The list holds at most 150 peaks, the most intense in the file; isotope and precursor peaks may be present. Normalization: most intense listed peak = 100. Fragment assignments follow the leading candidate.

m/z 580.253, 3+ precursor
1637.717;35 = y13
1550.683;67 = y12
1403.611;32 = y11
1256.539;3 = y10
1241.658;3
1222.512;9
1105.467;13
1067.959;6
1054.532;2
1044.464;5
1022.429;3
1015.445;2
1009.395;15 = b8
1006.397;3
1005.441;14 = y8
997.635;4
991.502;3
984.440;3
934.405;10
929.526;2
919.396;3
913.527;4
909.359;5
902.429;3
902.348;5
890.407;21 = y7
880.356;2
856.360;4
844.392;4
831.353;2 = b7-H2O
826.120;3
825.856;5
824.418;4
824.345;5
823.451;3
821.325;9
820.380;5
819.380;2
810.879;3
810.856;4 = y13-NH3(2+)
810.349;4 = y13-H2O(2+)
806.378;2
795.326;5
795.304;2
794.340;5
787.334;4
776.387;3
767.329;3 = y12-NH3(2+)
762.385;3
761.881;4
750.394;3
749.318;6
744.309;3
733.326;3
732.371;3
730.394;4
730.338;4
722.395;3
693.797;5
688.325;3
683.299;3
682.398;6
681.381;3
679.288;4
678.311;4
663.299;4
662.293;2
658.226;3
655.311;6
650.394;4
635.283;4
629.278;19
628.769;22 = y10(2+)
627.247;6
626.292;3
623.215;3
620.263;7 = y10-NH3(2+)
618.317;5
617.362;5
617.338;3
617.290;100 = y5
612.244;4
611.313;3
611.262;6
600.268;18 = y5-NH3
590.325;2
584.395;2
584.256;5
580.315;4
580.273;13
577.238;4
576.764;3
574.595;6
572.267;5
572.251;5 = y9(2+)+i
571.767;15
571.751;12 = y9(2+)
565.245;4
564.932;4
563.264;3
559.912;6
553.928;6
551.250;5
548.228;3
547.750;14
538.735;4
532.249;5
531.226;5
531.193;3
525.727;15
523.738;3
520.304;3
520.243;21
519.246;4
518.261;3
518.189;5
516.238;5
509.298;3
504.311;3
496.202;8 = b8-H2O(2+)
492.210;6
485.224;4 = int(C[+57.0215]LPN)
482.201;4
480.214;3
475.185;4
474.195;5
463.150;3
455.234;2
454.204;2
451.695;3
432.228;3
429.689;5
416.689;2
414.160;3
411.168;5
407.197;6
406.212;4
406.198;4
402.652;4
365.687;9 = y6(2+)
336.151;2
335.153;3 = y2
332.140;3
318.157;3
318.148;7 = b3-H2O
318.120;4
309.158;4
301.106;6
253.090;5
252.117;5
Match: TSFFNHDC[+57.0215]LPNAC[+57.0215]R - firm
Calculated monoisotopic mass: 1737.7352 Da; Matched intensity: 40%; Bonds covered: 10 of 13; Neutral mass: 1737.737 Da

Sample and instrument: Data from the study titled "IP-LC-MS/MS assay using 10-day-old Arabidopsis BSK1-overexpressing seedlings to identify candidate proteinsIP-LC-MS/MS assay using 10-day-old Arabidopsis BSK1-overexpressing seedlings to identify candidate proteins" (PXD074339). The sample was prepared from Arabidopsis thaliana. Proteolysis was carried out with trypsin. Acquired on timsTOF Pro with CID.